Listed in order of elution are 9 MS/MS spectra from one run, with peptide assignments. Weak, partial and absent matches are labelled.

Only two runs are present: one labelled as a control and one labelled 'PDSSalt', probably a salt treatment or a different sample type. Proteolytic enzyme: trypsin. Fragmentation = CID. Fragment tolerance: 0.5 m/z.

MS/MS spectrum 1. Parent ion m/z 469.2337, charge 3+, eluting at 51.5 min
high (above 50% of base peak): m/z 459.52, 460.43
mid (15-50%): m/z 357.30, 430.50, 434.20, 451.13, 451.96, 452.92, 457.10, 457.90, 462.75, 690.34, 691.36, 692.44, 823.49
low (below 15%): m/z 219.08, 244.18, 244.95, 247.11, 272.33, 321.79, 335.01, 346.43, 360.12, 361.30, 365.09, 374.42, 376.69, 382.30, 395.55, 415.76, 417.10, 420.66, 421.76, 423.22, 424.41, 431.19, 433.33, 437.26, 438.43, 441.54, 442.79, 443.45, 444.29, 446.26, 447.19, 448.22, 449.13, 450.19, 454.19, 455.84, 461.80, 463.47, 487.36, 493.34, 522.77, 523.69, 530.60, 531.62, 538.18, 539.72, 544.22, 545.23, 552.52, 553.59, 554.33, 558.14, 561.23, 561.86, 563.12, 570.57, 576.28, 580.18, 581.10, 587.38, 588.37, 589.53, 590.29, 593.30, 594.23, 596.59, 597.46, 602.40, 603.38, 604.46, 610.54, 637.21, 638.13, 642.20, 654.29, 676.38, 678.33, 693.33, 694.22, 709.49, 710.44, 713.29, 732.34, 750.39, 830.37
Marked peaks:
346.43  y6++
357.30  b7++
430.50  y8++
431.19  b4+
462.75  precursor-H2O+++
487.36  y9++
522.77  b10++
642.20  b6+
691.36  y6+
692.44  y6+ 13C
713.29  b7+
Potential peptides:
1. DEEGNPAFAIVNK picked at isotope +2	about even

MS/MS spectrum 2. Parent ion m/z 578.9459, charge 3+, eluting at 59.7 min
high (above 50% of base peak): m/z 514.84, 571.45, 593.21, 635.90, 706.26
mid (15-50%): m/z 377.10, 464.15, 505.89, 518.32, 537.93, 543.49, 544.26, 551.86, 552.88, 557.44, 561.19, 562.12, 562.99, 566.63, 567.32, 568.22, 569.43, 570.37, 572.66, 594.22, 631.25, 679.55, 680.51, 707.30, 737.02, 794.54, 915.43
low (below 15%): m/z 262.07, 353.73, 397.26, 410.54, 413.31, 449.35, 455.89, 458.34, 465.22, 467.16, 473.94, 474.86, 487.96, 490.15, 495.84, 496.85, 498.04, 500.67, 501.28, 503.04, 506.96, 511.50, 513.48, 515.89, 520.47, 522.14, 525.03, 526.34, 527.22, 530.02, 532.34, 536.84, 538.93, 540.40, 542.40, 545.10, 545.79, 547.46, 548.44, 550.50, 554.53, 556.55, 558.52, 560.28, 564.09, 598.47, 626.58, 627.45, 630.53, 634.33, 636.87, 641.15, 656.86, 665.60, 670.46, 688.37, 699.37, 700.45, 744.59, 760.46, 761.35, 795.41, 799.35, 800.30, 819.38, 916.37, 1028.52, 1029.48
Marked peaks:
262.07  y2+
353.73  y6++
377.10  y3+
458.34  b8++
464.15  y4+
465.22  y4+ 13C
474.86  y8++
505.89  b9-H2O++
514.84  b9++
518.32  y9++
568.22  b5-H2O+
571.45  b10++
593.21  y5+
594.22  y5+ 13C
635.90  b11++
670.46  b12-H2O++
679.55  b12++
699.37  b6+
700.45  b6+ 13C
706.26  y6+
707.30  y6+ 13C
737.02  b13++
794.54  b14++
819.38  y7+
915.43  b8+
916.37  b8+ 13C
1028.52  b9+
1029.48  b9+ 13C
Potential peptides:
1. FHTEALSELLESDDK picked at isotope +1	almost certain

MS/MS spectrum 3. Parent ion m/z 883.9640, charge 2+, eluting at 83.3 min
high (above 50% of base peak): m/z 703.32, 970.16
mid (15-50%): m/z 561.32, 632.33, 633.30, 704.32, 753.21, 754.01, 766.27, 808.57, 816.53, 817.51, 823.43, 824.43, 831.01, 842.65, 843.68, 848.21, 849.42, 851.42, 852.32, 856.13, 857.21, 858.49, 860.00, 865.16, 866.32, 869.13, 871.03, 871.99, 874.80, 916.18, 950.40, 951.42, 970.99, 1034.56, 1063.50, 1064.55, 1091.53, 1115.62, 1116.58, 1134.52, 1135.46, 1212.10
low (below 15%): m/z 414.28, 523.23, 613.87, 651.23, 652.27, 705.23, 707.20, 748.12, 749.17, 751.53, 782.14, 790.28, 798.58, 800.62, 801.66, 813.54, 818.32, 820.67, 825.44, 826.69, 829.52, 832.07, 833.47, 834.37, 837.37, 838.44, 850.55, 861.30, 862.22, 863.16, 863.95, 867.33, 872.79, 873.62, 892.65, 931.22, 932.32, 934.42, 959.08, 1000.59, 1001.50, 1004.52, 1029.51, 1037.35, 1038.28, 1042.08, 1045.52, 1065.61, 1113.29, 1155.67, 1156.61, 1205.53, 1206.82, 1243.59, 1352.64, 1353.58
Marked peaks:
414.28  y4+
523.23  b4+
561.32  y5+
632.33  y6+
651.23  b5+
703.32  y7+
704.32  y7+ 13C
766.27  b6+
816.53  y8+
851.42  a7+
861.30  b7-H2O+
862.22  b7-H2O+ 13C
874.80  precursor-H2O++
950.40  b8+
951.42  b8+ 13C
1000.59  y10+
1045.52  b9-H2O+
1063.50  b9+
1064.55  b9+ 13C
1115.62  y11+
1116.58  b10-H2O+
1134.52  b10+
1135.46  b10+ 13C
1205.53  b11+
1243.59  y12+
1352.64  b12+
1353.58  b12+ 13C
Potential peptides:
1. FIFDQDIAIAAM(+15.99)GPIK picked at isotope +1	almost certain

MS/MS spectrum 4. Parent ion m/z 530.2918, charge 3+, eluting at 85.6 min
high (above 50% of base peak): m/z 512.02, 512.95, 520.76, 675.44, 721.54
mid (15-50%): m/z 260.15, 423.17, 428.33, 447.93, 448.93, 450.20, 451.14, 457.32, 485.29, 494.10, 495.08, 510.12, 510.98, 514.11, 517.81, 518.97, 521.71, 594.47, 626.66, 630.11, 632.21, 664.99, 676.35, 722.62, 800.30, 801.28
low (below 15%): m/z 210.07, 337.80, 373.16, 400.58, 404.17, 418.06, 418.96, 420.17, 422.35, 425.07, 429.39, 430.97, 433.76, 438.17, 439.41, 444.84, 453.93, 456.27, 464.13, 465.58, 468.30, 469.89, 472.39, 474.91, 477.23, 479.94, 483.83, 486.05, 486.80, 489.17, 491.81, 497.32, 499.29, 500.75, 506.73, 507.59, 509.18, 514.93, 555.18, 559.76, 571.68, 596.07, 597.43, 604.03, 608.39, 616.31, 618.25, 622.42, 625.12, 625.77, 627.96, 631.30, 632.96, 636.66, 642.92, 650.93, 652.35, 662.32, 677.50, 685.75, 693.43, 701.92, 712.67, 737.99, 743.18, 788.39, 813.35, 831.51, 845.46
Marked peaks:
260.15  y2+
373.16  y3+
423.17  y8++
457.32  b9++
479.94  y9++
608.39  b12++
618.25  y5+
630.11  b6+
664.99  b13++
675.44  y6+
676.35  y6+ 13C
701.92  y13++
721.54  b14++
743.18  b7+
788.39  y7+
800.30  b8+
801.28  b8+ 13C
845.46  y8+
Potential peptides:
1. ANMEALIGIGNMLLK picked at isotope +1	almost certain

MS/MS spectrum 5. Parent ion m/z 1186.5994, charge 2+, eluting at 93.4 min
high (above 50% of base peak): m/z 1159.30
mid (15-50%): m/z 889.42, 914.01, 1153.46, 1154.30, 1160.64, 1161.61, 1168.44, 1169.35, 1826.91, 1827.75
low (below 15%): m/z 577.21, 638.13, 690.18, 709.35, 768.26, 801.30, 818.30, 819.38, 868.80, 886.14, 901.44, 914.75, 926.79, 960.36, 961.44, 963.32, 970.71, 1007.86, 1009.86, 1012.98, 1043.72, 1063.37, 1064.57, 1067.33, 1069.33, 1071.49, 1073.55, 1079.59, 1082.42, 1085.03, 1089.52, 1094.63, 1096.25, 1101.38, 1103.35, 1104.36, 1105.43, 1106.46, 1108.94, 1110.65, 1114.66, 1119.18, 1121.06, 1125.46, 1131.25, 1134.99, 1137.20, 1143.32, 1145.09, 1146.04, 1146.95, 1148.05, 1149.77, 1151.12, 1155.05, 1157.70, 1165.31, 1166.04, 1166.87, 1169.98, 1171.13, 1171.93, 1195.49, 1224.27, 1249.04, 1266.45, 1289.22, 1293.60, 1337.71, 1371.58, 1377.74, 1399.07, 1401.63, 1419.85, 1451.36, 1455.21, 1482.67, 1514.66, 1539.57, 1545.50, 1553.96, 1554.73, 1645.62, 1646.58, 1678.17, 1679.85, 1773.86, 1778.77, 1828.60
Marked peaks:
577.21  y5+
638.13  b7-NH3+
690.18  y6+
709.35  b8-NH3+
801.30  y7-NH3+
818.30  y7+
889.42  y8+
960.36  y9+
961.44  y9+ 13C
1071.49  y10-H2O+
1089.52  y10+
1160.64  y11+
1401.63  y13+
1482.67  b15+
1514.66  y14+
1773.86  y17+
1826.91  y18-H2O+
1827.75  y18-H2O+ 13C
Potential peptides:
1. QIADVAGAMLQIAEAAQLEDGTR picked at isotope +1	almost certain

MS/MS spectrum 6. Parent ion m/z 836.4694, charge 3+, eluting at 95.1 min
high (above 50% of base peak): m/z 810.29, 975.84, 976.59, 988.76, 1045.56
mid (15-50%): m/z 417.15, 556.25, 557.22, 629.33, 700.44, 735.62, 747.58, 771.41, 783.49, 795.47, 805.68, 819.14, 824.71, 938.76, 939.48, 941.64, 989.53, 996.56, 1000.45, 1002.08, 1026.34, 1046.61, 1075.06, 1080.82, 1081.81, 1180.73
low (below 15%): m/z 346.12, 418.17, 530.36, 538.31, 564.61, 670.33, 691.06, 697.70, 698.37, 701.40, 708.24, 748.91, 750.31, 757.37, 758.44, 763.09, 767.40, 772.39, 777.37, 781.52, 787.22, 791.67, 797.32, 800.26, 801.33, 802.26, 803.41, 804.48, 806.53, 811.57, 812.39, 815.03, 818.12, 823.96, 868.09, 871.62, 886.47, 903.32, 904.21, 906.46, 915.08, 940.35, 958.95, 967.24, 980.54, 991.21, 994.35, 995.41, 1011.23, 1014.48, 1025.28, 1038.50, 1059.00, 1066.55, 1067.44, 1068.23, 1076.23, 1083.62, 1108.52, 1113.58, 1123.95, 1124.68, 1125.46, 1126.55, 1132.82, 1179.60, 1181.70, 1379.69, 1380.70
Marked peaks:
346.12  y3+
417.15  y4+
418.17  y4+ 13C
530.36  y5+
556.25  b7+
557.22  b7+ 13C
629.33  y6+
691.06  y14++
700.44  y7+
771.41  y8+
772.39  y8+ 13C
868.09  b18++
939.48  b20++
975.84  y19++
988.76  b21++
996.56  b11+
1025.28  y20++
1045.56  b22++
1066.55  y11-NH3+
1067.44  y11-NH3+ 13C
1075.06  y21++
1080.82  b23++
1083.62  y11+
1108.52  b12-NH3+
1380.70  y14+
Potential peptides:
1. AGASAVVPETLEPSLQLAAAVLAQAK picked at isotope +2	almost certain

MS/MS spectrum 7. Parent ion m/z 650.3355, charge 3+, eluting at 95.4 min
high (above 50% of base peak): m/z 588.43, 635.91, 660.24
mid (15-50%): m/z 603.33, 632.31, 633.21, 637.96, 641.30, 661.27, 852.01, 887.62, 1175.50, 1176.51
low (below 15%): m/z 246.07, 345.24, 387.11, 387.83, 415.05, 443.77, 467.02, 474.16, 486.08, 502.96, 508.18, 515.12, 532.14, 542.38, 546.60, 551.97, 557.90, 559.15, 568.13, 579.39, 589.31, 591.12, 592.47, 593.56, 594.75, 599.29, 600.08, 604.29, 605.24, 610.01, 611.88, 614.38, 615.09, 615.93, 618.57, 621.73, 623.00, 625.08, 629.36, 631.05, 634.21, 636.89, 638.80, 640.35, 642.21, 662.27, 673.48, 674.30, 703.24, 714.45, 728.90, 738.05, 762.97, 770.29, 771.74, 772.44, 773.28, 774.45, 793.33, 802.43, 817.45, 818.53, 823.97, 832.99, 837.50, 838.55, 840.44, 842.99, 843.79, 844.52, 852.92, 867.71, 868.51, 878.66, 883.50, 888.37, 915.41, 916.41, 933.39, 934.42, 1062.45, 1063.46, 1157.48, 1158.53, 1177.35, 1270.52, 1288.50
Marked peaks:
246.07  y2+
345.24  y3+
443.77  y8++
474.16  y4+
508.18  y9++
557.90  y10++
579.39  b10-H2O++
588.43  b10++
603.33  y5+
604.29  y5+ 13C
614.38  y11++
635.91  b11-H2O++
641.30  y12-NH3++ or y12-H2O++
660.24  y6+
661.27  y6+ 13C
673.48  b12++
703.24  b6-H2O+
714.45  y13++
771.74  y14++
773.28  y7+
774.45  y7+ 13C
802.43  b14++
842.99  b15-H2O++
852.01  b15++
887.62  b16++
915.41  b8-H2O+
916.41  b8-H2O+ 13C
933.39  b8+
934.42  b8+ 13C
1062.45  b9+
1063.46  b9+ 13C
1157.48  b10-H2O+
1158.53  b10-H2O+ 13C
1175.50  b10+
1176.51  b10+ 13C
1288.50  b11+
Potential peptides:
1. EYLDEALVEILGEEVAR picked at isotope +1	almost certain

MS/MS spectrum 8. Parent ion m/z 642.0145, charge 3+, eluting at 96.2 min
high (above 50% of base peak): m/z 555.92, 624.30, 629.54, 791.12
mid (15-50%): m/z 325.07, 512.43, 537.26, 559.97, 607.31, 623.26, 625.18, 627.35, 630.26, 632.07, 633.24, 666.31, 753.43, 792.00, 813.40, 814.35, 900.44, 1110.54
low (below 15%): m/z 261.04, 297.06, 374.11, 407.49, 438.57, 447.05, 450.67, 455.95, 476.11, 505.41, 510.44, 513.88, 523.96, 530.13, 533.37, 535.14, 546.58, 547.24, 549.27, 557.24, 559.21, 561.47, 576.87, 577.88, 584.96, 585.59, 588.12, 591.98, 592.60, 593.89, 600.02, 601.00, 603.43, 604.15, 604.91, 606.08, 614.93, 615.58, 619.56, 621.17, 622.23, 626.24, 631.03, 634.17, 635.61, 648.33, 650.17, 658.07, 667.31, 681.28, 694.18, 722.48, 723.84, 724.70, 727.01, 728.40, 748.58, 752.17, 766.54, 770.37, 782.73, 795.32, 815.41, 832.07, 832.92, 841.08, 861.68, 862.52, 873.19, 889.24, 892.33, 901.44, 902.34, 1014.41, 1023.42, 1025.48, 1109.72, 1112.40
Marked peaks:
261.04  y2+
325.07  b3-H2O+
374.11  y3+
450.67  y7++
455.95  b8++
512.43  b9++
537.26  y4+
555.92  y9++
607.31  y5-NH3+
624.30  y5+
625.18  y5+ 13C
629.54  y10++
648.33  b6-H2O+
666.31  b6+
667.31  b6+ 13C
753.43  y6+
766.54  b13-H2O++
791.12  y13++
813.40  b7+
814.35  b7+ 13C
889.24  b15++ or y15-NH3++
900.44  y7+
901.44  y7+ 13C
1110.54  y9+
Potential peptides:
1. ENVPLLFPIFESYLNK picked at isotope +1	almost certain

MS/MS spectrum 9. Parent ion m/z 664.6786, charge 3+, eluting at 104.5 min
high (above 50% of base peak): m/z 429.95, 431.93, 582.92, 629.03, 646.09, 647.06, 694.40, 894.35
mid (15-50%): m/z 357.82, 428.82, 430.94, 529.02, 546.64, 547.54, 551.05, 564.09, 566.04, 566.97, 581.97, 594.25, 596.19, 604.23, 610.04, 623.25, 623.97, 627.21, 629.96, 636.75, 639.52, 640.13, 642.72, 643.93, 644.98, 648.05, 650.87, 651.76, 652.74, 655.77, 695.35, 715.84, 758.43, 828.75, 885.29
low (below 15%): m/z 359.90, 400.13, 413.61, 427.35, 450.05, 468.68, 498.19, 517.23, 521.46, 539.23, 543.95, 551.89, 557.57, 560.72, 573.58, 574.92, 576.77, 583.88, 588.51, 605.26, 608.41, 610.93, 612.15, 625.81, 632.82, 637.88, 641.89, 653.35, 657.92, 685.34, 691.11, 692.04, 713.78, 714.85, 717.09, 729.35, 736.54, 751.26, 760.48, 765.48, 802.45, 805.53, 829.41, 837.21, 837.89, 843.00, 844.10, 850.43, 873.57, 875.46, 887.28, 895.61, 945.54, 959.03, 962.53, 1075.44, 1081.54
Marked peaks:
400.13  b4+
594.25  b11++
604.23  y7+
605.26  y7+ 13C
650.87  b12++
694.40  b13++
758.43  b15++
894.35  b18++
945.54  b9+
Potential peptides:
1. QASITTELTEIISGASALEG picked at isotope +1	more likely than not